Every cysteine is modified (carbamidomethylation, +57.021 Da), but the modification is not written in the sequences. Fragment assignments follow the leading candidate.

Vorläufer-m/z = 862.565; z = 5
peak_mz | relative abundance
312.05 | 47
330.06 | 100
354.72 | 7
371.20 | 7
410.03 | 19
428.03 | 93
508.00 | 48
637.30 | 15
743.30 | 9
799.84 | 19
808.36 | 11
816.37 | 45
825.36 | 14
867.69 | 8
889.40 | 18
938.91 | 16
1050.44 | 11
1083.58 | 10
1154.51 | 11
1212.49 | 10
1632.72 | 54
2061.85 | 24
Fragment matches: {"y3": 371.20, "y5": 637.30, "y11++": 743.30, "y12++": 799.84, "b14-H2O++": 816.37, "b14++": 825.36, "y7": 889.40, "y9": 1212.49, "b14-NH3": 1632.72}
Candidate: ELTVHHIDHDHSNNPEDGSNWEM(+15.99)LCLYCHDHEHSK, 0.60; or anything else, 0.40
Measured neutral mass: 4307.789 Da

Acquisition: Enzymatic digestion was performed using trypsin.